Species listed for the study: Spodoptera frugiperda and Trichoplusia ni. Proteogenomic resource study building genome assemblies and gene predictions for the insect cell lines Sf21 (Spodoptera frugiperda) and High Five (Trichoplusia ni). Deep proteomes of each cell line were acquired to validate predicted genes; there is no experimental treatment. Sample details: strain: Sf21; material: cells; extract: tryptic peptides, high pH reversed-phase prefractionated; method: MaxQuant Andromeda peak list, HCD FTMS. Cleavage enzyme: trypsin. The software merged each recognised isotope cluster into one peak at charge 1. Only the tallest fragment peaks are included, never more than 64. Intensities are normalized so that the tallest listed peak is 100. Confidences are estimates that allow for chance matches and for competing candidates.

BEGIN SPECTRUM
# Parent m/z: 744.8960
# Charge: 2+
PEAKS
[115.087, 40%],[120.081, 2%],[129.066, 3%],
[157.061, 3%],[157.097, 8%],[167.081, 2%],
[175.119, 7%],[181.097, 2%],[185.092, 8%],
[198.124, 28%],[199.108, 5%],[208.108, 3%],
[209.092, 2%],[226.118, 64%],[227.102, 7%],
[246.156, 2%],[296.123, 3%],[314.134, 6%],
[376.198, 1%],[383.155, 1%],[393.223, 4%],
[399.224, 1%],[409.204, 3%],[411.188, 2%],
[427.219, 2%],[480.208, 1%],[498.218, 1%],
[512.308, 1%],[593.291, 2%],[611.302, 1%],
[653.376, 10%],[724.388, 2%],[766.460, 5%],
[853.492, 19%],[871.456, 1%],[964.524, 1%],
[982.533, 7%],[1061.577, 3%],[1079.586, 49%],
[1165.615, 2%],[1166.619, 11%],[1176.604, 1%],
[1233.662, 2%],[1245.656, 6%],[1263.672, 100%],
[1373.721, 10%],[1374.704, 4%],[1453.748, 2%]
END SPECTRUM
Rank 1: PQPSPESILFFAR
Certainty: very high
Formula: C70H105N17O19
Calculated mass: 1487.7773 Da
Precursor mass error: +0.1 ppm
Cleavages seen: 10 of 12
Precursor neutral mass: 1487.777 Da
Labelled peaks: 175.119 y1, 246.156 y2, 393.223 y3, 653.376 y5, 766.460 y6, 853.492 y7, 982.533 y8, 1079.586 y9, 1166.619 y10, 1263.672 y11, 226.118 b2, 376.198 y3-NH3, 964.524 y8-H2O, 1061.577 y9-H2O, 1245.656 y11-H2O, 1373.721 y12-H2O, 1374.704 y12-NH3, 208.108 b2-H2O, 209.092 b2-NH3, 198.124 a2, 157.097 int. PS-CO, 167.081 int. PS-H2O, 185.092 int. PS, 199.108 int. PE-CO, 227.102 int. PE, 296.123 int. SPE-H2O, 314.134 int. SPE, 411.188 int. PSPE, 427.219 int. PESI, 498.218 int. PSPES, 611.302 int. PSPESI, 120.081 F immonium